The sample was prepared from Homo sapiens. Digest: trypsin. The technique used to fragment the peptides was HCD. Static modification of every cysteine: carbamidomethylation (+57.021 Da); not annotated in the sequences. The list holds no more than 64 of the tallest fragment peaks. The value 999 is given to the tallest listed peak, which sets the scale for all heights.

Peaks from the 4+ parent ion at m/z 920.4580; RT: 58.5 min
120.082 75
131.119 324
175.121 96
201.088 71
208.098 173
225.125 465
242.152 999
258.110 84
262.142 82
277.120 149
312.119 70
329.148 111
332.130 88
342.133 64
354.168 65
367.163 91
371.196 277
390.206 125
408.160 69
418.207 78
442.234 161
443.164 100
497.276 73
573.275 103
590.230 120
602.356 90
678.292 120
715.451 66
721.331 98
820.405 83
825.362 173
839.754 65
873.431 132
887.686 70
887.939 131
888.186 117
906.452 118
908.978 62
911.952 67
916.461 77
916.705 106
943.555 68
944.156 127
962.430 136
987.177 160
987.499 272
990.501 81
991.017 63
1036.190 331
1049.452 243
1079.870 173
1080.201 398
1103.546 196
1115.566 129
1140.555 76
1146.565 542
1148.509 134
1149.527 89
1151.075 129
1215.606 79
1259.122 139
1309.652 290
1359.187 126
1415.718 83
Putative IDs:
  LQEAMFELVTSEASYYKSLNLLVSHFMENER: high
Mods: none; Explained intensity: 74%; Source protein: Ephexin-1 (NGEF, Q8N5V2); Location: 274-304; Taxon: Homo sapiens
Interpreted peaks: 120.082 (Imm-F), 175.121 (y1), 201.088 (internal EA), 225.125 (b2-NH3), 242.152 (b2), 258.110 (internal QE), 277.120 (internal FE), 329.148 (internal QEA), 332.130 (internal EAM), 354.168 (b3-NH3), 371.196 (b3), 390.206 (internal FEL), 408.160 (internal MFE), 418.207 (y3), 442.234 (b4), 573.275 (b5), 678.292 (y5), 825.362 (y6), 839.754 (y21+++), 873.431 (y22+++), 906.452 (y23+++), 908.978 (y15++), 944.156 (y24+++), 962.430 (y7), 987.177 (y25+++), 990.501 (y16++), 1036.190 (y26+++), 1049.452 (y8), 1079.870 (y27+++), 1080.201 (y27+++ iso1), 1103.546 (y28+++), 1115.566 (y18++), 1146.565 (y29+++), 1148.509 (y9), 1151.075 (y19++), 1215.606 (y20++), 1259.122 (y21++), 1309.652 (y22++), 1359.187 (b24++), 1415.718 (y24++)